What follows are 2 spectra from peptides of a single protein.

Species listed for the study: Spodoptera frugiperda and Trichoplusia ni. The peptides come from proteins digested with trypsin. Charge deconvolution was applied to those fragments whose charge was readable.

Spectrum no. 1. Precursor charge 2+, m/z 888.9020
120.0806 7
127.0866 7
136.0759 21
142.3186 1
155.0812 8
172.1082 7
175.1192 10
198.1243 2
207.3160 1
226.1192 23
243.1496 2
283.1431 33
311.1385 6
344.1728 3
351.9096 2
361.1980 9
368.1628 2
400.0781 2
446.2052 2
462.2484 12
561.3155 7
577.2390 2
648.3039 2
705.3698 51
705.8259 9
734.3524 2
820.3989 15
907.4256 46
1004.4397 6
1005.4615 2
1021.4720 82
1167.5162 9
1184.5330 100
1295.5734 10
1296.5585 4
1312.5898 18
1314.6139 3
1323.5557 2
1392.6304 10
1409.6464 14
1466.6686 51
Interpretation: YFGPQYNSDGSVTWR
Estimated confidence: firm
Assigned peaks: y1 at 175.12, y2 at 361.20, y3 at 462.25, y4 at 561.32, y6 at 705.37, y7 at 820.40, y8 at 907.43, y9 at 1021.47, y10 at 1184.53, y11 at 1312.59, y12 at 1409.65, y13 at 1466.67, b2 at 311.14, b3 at 368.16, y2-NH3 at 344.17, y9-NH3 at 1004.44, y10-NH3 at 1167.52, y11-NH3 at 1295.57, y12-NH3 at 1392.63, a2 at 283.14, int GP-CO at 127.09, int GP at 155.08, int PQ-CO at 198.12, int PQ at 226.12, int GPQY at 446.21, Imm-F at 120.08, Imm-Y at 136.08

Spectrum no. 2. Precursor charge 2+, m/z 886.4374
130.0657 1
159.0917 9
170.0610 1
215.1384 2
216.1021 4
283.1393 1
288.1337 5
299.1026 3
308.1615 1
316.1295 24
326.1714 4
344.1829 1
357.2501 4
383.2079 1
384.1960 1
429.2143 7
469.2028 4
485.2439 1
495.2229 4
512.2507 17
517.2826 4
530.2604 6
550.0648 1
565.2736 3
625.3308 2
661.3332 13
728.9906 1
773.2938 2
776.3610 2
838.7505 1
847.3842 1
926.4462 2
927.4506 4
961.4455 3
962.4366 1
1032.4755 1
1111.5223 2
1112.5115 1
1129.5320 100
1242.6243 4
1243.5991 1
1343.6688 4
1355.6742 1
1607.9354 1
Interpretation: WELTIPANADGSC[Carbamidomethyl]PLK
Estimated confidence: firm
Assigned peaks: y3 at 357.25, y4 at 517.28, y6 at 661.33, y7 at 776.36, y8 at 847.38, y9 at 961.45, y10 at 1032.48, y11 at 1129.53, y11++ at 565.27, y12 at 1242.62, y13 at 1343.67, b2 at 316.13, b3 at 429.21, b4 at 530.26, b10 at 1111.52, y11-NH3 at 1112.51, b4-H2O at 512.25, b5-H2O at 625.33, a2 at 288.13, int LT at 215.14, int PAN at 283.14, int ELT-H2O at 326.17, int ELT at 344.18, int PANAD at 469.20, Imm-W at 159.09

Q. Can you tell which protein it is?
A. 1,4-alpha-glucan branching enzyme (LOC113508887, A0A7E5X3P3, Trichoplusia ni).

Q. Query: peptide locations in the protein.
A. YFGPQYNSDGSVTWR (65-79), WELTIPANADGSCPLK (112-127).

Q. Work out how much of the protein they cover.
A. Sequence coverage is 5% (31 of 685 residues).